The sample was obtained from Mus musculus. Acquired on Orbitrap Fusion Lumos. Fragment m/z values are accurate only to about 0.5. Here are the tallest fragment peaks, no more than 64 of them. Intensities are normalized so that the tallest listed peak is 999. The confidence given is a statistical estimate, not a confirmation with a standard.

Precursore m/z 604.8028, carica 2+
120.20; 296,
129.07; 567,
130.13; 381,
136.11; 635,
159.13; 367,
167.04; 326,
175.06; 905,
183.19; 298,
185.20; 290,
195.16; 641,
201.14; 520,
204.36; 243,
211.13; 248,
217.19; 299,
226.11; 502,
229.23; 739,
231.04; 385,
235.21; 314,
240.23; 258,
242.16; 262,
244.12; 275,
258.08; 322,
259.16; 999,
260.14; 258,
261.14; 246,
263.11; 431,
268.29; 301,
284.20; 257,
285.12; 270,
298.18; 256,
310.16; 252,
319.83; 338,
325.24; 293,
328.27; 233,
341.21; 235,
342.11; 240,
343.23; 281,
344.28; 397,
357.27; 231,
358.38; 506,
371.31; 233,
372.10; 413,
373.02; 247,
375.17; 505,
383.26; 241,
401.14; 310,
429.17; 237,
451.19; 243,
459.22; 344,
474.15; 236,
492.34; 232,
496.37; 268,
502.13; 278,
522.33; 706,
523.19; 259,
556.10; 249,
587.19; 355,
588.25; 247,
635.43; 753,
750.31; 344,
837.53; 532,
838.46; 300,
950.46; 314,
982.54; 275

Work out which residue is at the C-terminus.
Arginine (R)

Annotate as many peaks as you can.
259.16 b2 | 175.06 y1 | 635.43 y5 | 522.33 y4 | 837.53 y7 | 375.17 y3 | 372.10 b3 | 344.28 a3 | 231.04 a2 | 750.31 y6 | 459.22 b4 | 950.46 y8 | 838.46 y7 iso1 | 120.20 imm(F) | 242.16 b2-NH3 | 523.19 y4 iso1 | 556.10 b5-H2O | 357.27 y3-H2O

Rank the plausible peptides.
- [Gln->pyro-Glu]-QM[Oxidation]LSDLFTVR (prob. 0.99)

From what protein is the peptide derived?
Protein DOP1B (Dop1b, Q3UHQ6), residues 692 to 701.

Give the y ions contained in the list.
y1, y3, y4, y5, y6, y7 and y8.

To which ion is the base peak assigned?
At m/z 259.16: b2, corresponding to the first 2 residues (QM), charge 1+.